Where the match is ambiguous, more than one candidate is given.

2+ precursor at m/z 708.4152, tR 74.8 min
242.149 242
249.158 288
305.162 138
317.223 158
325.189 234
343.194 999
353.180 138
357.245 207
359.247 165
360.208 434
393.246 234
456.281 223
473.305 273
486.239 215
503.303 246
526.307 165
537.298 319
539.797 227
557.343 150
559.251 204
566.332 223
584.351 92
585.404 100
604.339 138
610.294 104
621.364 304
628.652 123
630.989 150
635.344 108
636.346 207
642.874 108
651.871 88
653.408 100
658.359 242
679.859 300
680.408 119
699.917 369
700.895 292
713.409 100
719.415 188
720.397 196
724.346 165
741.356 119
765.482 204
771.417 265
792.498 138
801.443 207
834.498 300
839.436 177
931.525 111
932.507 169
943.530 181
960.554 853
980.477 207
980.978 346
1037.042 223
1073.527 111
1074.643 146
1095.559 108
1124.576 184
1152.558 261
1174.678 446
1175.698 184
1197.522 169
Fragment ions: 357.25 [y3 +LPK], 719.42 [y6 +FQS], 360.21 [y6^2], 960.55 [y8 +QL], 1174.68 [y10 +TI], 651.87 [y11^2 +Q], 242.15 [b2 +IQ], 343.19 [b3 +T], 456.28 [b4 +I], 584.35 [b5 +Q], 943.53 [y8-NH3], 642.87 [y11-H2O^2], 325.19 [b3-H2O], 566.33 [b5-H2O], 680.41 [b6-NH3], 699.92 [precursor-NH3^2]
Putative peptide: IQTIQLFQSLPK
Confidence: almost certain
Not ruled out: none
Modifications: none
Calculated mass: 1414.8184 Da
Precursor error: -1.8 ppm
Backbone bonds with an ion: 7 of 11
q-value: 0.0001
Order taken from the database: F7-S9, L10-K12

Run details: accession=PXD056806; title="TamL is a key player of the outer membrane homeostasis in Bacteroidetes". The sample was obtained from Flavobacterium johnsoniae. Sample details: medium: CYE medium. The proteins underwent trypsin digestion. The experiment used timsTOF Pro as its mass spectrometer.